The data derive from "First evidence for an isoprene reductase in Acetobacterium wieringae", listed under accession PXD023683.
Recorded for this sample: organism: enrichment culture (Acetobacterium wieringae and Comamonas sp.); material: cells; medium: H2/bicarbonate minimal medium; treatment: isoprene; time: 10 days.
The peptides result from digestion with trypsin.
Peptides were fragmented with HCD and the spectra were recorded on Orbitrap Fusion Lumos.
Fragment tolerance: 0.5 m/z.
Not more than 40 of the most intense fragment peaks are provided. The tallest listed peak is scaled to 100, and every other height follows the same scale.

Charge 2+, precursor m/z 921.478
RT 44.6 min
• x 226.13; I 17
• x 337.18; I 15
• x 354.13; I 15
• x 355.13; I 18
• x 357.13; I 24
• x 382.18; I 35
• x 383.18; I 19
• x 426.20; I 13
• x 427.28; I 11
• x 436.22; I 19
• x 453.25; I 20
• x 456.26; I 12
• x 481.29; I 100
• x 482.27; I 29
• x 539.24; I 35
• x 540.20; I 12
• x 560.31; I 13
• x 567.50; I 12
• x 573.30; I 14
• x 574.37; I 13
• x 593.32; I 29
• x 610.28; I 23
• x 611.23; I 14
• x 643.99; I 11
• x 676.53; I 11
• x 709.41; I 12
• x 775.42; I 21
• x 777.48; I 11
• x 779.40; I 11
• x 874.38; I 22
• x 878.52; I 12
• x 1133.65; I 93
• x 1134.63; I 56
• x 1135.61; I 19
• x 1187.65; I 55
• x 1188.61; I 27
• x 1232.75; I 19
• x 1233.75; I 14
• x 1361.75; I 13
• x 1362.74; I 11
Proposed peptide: [Gln->pyro-Glu]-QVGNVEVPQEAFMAVLK
Confidence: strong, 90%
Chemical formula: C83H132N20O25S | Monoisotopic mass: 1840.9393 Da | Intensity explained: 47% | Backbone bonds with an ion: 5 of 16 | Neutral mass: 1840.941 Da
Assignments: 354.13 a4; 382.18 b4; 453.25 a5; 481.29 b5; 482.27 b5+i; 567.50 y10²⁺; 593.32 b6-NH3; 610.28 b6; 709.41 b7; 779.40 y7; 1133.65 y10; 1232.75 y11; 1233.75 y11+i; 1361.75 y12; 1362.74 y12+i